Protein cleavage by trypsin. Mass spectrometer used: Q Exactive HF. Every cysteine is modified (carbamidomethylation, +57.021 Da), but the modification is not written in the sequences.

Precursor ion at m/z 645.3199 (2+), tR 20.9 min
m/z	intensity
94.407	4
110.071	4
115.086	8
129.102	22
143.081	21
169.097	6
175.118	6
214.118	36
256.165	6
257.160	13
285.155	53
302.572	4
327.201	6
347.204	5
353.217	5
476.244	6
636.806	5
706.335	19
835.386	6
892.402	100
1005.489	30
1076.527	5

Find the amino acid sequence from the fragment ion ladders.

Precursor m/z = 645.3199, charge = 2+, neutral mass = 1288.625 Da.

The y series is read from the C-terminus and starts from water plus a proton (19.018):
y1 175.118: +156.100 = R
y3 347.204: +172.086 = tentatively A + T, order unknown
y4 476.244: +129.040 = E
y6 706.335: +230.091 = tentatively E + T, or M + V, order unknown
y7 835.386: +129.051 = E
y8 892.402: +57.016 = G
y9 1005.489: +113.087 = L/I
y10 1076.527: +71.038 = A
MH+ - last y ion: 213.11 = tentatively G + R, or N + V, order unknown

b ions in order from the N-terminus, measured from a proton (1.007):
b2 143.081: +142.074 = tentatively A + A
b3 214.118: +71.037 = A
b4 285.155: +71.037 = A

From these steps alone: [142.074]AALGE[230.091]E[172.086]R. Each L may be isoleucine.

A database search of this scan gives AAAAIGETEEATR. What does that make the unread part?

The gap of 142.074 is AA, calculated 142.074.
The gap of 230.091 is TE, calculated 230.090.
The gap of 172.086 is AT, calculated 172.085.
Its calculated mass is 1288.626 Da, and the precursor gives 1288.625.

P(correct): 99%
Assignments: 115.086 is a2, 143.081 is b2, 175.118 is y1, 214.118 is b3, 256.165 is int AAI, 257.160 is a4, 285.155 is b4, 327.201 is int AAAI, 347.204 is y3, 476.244 is y4, 636.806 is precursor-NH3(2+), 706.335 is y6, 835.386 is y7, 892.402 is y8, 1005.489 is y9, 1076.527 is y10